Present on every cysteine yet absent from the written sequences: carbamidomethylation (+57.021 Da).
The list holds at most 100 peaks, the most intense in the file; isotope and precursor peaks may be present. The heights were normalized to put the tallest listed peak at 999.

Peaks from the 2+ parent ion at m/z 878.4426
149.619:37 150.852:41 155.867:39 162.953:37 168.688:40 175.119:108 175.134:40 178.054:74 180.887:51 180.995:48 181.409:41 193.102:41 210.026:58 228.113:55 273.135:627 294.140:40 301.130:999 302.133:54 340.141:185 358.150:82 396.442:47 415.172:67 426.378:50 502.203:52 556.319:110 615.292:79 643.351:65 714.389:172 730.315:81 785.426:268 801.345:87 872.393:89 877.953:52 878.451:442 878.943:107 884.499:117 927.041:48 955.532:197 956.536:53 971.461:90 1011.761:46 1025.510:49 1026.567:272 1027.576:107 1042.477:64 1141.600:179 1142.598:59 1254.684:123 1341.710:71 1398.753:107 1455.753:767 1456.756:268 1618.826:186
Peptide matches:
#1 HYGGSLDAAVAASGPGVAR - high
Elemental formula: C75H118N24O25 | Precursor mass error: +0.4 ppm | Intensity explained: 77% | Bonds covered: 14 of 18 | Protein: Dihydrolipoamide acetyltransferaselike protein (LtaPh_2105601, A0A640KEZ3) | Position in protein: 266-284 | Organism: Leishmania tarentolae | Precursor neutral mass: 1754.871 Da | Order not fixed by the main ion series: G14-A18
Assignments:
  301.130 b2
  1455.753 y17
  273.135 a2
  1026.567 y12
  1456.756 y17 iso1
  785.426 y9
  955.532 y11
  1618.826 y18
  340.141 b3-H2O
  1141.600 y13
  714.389 y8
  1254.684 y14
  884.499 y10
  556.319 y6
  175.119 y1
  1027.576 y12 iso1
  971.461 b10
  872.393 b9
  801.345 b8
  358.150 b3
  730.315 b7
  615.292 b6
  1341.710 y15
  415.172 b4
  643.351 y7
  1142.598 y13 iso1
  302.133 b2 iso1
  956.536 y11 iso1
  502.203 b5

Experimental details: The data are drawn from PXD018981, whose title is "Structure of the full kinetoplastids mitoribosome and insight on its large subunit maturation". The study's record names Leishmania tarentolae and Trypanosoma cruzi cruzi. Digestion: trypsin. The mass spectrometer used for acquisition was Q Exactive.